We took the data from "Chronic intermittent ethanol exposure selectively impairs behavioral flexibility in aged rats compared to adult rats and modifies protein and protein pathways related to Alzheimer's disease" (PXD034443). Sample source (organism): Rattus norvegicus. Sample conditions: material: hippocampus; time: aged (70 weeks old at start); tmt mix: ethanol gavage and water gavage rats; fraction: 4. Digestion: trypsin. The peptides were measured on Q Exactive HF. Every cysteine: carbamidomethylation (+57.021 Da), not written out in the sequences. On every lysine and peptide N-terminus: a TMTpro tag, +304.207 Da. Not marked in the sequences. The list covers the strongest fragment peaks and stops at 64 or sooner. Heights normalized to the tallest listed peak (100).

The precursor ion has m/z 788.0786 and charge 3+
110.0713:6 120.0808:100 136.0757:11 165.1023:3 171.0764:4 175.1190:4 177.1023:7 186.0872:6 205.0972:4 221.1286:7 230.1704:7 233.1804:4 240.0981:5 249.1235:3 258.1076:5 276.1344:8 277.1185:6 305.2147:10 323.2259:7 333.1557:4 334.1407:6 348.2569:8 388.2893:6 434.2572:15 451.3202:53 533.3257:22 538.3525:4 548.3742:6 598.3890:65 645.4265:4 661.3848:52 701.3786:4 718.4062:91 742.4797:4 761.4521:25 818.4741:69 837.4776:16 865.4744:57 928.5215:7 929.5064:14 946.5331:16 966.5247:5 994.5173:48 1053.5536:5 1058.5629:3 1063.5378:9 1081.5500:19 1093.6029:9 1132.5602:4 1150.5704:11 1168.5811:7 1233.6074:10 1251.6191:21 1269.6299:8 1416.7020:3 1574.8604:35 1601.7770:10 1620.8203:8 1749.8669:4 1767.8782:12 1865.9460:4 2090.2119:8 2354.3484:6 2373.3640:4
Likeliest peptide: EVQGFESSTFQGYFK
Posterior probability: 99%
Precursor mass error: +0.1 ppm
Intensity explained: 82%
From protein: Gelsolin (Gsn, Q68FP1)
Species: Rattus norvegicus
Observed mass: 2361.214 Da
Order taken from the database: none
Peak labels:
  451.3202 y1
  598.3890 y2
  761.4521 y3
  818.4741 y4
  946.5331 y5
  1093.6029 y6
  434.2572 b1
  533.3257 b2
  661.3848 b3
  718.4062 b4
  865.4744 b5
  994.5173 b6
  1081.5500 b7
  1168.5811 b8
  1269.6299 b9
  1416.7020 b10
  1601.7770 b12
  929.5064 y5-NH3
  701.3786 b4-NH3
  1063.5378 b7-H2O
  1150.5704 b8-H2O
  1251.6191 b9-H2O
  837.4776 a5
  966.5247 a6
  1053.5536 a7
  177.1023 int GF-CO
  186.0872 int QG
  205.0972 int GF
  221.1286 int TF-CO
  249.1235 int TF
  276.1344 int FQ
  277.1185 int FE
  333.1557 int QGF
  334.1407 int GFE
  120.0808 imm(F)
  136.0757 imm(Y)
  305.2147 tag ion